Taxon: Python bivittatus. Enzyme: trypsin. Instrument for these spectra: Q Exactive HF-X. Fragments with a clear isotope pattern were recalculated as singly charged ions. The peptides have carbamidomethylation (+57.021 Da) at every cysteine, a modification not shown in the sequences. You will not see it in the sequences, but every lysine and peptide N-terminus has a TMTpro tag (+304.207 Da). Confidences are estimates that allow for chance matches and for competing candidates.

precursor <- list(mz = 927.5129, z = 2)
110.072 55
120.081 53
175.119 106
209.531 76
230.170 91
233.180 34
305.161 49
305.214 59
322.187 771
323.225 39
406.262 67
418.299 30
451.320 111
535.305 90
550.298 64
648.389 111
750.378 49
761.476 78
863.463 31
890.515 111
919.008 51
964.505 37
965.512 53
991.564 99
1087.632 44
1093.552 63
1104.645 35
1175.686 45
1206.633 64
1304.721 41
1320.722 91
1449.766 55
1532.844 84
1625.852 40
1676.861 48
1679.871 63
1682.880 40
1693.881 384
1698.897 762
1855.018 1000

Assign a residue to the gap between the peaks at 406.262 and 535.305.
Subtraction gives 129.043, which matches the residue mass of glutamate (E) (129.043).

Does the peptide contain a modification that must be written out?
None to report.

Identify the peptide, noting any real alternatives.
TELLETIAEIDFR - high, 99%

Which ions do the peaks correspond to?
120.081: imm(F)
175.119: y1
305.161: y2-NH3
305.214: tag ion
322.187: y2
406.262: b1
535.305: b2
550.298: y4
648.389: b3
750.378: y6
761.476: b4
863.463: y7
890.515: b5
919.008: precursor-NH3^2+
964.505: y8
991.564: b6
1093.552: y9
1104.645: b7
1175.686: b8
1206.633: y10
1304.721: b9
1532.844: b11

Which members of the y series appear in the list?
y1, y2, y4, y6, y7, y8, y9 and y10.

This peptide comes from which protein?
Huntingtin (HTT, A0A9F5J5A1), residues 738 to 750.

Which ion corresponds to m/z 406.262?
The ion observed at m/z 406.262 is b1. It represents the first residue (T), charge 1+.